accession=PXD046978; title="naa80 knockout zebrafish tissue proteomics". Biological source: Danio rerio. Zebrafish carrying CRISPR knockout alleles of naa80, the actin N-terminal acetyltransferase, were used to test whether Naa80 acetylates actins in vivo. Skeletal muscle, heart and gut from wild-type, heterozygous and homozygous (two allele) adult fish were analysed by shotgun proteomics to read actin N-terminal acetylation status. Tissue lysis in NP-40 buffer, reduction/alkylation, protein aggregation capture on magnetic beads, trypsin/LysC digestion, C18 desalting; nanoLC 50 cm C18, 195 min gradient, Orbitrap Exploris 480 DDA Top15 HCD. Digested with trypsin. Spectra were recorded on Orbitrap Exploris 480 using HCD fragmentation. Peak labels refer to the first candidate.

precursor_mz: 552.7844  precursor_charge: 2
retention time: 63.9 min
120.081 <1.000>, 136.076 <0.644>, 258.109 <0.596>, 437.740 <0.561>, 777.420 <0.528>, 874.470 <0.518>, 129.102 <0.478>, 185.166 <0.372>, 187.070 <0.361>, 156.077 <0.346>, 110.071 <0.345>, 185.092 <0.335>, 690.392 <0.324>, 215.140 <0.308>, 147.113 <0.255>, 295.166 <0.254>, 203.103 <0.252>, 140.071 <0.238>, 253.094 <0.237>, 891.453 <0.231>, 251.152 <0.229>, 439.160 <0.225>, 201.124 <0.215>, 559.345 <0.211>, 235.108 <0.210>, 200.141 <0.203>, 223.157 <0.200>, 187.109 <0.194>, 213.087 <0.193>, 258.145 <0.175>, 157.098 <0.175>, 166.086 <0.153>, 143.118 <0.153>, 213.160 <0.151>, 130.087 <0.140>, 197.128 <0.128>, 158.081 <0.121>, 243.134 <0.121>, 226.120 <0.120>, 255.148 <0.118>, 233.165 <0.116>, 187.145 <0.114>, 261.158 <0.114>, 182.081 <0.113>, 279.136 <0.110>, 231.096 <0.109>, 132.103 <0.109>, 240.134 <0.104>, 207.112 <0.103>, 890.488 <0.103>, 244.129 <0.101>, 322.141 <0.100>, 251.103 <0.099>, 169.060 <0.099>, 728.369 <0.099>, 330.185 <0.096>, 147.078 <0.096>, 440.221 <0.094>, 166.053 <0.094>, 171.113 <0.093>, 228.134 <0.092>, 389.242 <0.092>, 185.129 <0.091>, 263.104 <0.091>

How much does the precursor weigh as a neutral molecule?
The m/z less the proton mass (1.00728), all multiplied by 2, is 1103.554 Da.

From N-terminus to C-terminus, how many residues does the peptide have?
The peptide is 10 residues long.

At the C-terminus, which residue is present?
It is lysine (K).

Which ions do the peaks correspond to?
147.113: y1 +K | 389.242: y3 +LE | 559.345: y5 +GL | 690.392: y6 +M | 777.420: y7 +S | 874.470: y8 +P | 437.740: y8(2+) | 231.096: b2 +ET | 129.102: y1-H2O | 130.087: y1-NH3 | 258.145: y2-H2O | 213.087: b2-H2O | 203.103: a2

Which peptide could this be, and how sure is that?
ETPSMGLLEK, probability 99%

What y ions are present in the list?
y1, y3, y5, y6, y7 and y8.

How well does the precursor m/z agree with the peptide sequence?
The m/z calculates to 552.7839, so the error is +0.9 ppm.

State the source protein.
Eukaryotic translation initiation factor 3 subunit B (eif3ba, X1WET9), residues 318 to 327.

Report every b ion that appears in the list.
b2.